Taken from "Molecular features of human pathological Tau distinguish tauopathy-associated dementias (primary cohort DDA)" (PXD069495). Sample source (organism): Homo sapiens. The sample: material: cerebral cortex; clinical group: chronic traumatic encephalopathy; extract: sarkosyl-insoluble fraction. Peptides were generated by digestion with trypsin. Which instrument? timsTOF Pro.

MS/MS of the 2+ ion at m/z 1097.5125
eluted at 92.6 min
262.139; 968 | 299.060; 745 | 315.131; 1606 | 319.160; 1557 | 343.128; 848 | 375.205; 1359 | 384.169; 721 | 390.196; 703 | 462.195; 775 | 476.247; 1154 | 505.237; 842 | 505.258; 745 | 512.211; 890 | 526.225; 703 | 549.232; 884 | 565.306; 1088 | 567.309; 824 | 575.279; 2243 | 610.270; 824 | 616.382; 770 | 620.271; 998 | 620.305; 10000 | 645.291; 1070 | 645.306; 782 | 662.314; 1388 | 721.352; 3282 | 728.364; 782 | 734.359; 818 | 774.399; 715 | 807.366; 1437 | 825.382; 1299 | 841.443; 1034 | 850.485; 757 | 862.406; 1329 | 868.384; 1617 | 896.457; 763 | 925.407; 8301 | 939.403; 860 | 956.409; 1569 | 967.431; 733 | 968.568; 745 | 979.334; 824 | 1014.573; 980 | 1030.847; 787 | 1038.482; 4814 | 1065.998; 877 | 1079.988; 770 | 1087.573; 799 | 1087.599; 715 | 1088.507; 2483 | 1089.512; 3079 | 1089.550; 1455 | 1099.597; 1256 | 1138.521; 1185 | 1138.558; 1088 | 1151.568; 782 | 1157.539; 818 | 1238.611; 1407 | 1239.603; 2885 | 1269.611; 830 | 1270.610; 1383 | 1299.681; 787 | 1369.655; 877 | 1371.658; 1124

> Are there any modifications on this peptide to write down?
Yes: oxidation on M13.

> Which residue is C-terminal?
K, that is, lysine.

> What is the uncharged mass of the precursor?
Result 2193.010 Da; calc: (m/z − 1.00728) × 2.

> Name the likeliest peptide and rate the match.
  FINEASYMSILGM(+15.99)TPGFGDK: very high

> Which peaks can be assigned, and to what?
262.139 → y2
315.131 → internal NEA
319.160 → y3
375.205 → b3
505.237 → y5-H2O
575.279 → b5
620.305 → y6
645.291 → b6-NH3
662.314 → b6
721.352 → y7
807.366 → b7-H2O
825.382 → b7
868.384 → y8
925.407 → y9
939.403 → b8-NH3
956.409 → b8
967.431 → y18 2+
1038.482 → y10
1087.573 → y11-CH4SO
1088.507 → precursor-H2O 2+
1138.521 → b10-H2O
1151.568 → y11
1238.611 → y12
1269.611 → b11
1369.655 → y13

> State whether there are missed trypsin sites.
No site was missed.

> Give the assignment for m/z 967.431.
That peak, m/z 967.431, is y18 2+: the last 18 residues (NEASYMSILGMTPGFGDK), charge 2+.